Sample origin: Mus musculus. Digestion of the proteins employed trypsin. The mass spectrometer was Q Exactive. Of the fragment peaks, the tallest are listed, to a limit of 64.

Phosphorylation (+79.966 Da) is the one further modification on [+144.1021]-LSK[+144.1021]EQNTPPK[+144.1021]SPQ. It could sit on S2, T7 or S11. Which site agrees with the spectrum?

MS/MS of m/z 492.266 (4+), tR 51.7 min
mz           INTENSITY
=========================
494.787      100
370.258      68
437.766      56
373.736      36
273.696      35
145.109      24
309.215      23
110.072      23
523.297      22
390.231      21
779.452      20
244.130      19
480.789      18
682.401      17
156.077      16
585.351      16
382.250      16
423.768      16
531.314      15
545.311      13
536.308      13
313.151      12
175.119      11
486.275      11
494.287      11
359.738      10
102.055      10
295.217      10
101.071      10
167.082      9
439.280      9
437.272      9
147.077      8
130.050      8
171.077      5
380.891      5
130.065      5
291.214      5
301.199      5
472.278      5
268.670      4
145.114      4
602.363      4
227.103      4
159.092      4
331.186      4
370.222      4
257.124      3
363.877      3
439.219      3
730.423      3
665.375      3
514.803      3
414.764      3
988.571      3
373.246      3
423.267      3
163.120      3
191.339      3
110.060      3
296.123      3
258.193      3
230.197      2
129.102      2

S11 carries the modification: [+144.1021]-LSK[+144.1021]EQNTPPK[+144.1021]S[+79.9663]PQ. S11 accounts for y6++ at 439.219 and b7++ at 545.311, which T7 cannot do. b4++ at 373.736, b5++ at 437.766 and b6++ at 494.787 will fit S11 but will not fit S2.

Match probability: 0.99
Peaks accounted for: 101.071 immonium Q, 102.055 immonium E, 130.050 y1-NH3+, 145.109 whole tag, 147.077 y1+, 227.103 y2-NH3+, 230.197 a1+, 244.130 y2+, 258.193 b1+, 309.215 b3++, 313.151 y3-H3PO4+, 370.258 internal-PK[+144.1021], 373.736 b4++, 390.231 y6-H3PO4++, 437.766 b5++, 439.219 y6++, 486.275 b6-NH3++, 494.787 b6++, 536.308 b7-H2O++, 545.311 b7++, 585.351 y4-H3PO4+, 682.401 y5-H3PO4+, 779.452 y6-H3PO4+, 988.571 b6+